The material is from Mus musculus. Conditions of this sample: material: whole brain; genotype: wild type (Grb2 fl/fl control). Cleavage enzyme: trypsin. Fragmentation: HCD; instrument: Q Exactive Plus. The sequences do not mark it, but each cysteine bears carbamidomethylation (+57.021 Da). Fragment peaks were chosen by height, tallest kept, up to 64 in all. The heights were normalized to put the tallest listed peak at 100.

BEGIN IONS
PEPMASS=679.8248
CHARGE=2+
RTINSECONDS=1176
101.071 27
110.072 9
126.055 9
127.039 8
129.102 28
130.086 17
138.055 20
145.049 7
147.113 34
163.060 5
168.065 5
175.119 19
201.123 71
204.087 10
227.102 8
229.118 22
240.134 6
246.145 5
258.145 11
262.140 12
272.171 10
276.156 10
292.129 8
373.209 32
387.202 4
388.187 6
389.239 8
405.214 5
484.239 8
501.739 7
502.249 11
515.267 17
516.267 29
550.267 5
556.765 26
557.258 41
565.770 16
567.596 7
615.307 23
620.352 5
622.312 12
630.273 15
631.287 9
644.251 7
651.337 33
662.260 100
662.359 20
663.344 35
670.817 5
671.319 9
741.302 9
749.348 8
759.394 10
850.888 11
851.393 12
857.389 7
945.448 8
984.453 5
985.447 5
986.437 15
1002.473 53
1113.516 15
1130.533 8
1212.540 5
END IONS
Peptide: DLQGGEKEEPEK 99%
PTMs: none
Formula: C56H91N15O24
Share of listed intensity explained: 52%
Bond coverage: 10 of 11
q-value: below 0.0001
From protein: Synaptotagmin-2 (Syt2, P46097)
Assignments: 101.071 = Q immonium, 129.102 = y(1)-H2O+, 130.086 = y(1)-NH3+, 147.113 = y(1)+, 201.123 = a(2)+, 227.102 = EP internal, 229.118 = b(2)+, 258.145 = y(2)-H2O+, 276.156 = y(2)+, 373.209 = y(3)+, 484.239 = y(4)-H2O+, 501.739 = y(9)++, 502.249 = y(4)+, 556.765 = y(10)-H2O++, 557.258 = y(10)-NH3++, 565.770 = y(10)++, 622.312 = y(11)++, 631.287 = y(5)+, 670.817 = precursor-H2O++, 671.319 = precursor-NH3++, 759.394 = y(6)+, 857.389 = b(8)+, 945.448 = y(8)+, 984.453 = y(9)-H2O+, 985.447 = y(9)-NH3+, 986.437 = b(9)+, 1002.473 = y(9)+, 1113.516 = y(10)-NH3+, 1130.533 = y(10)+, 1212.540 = b(11)+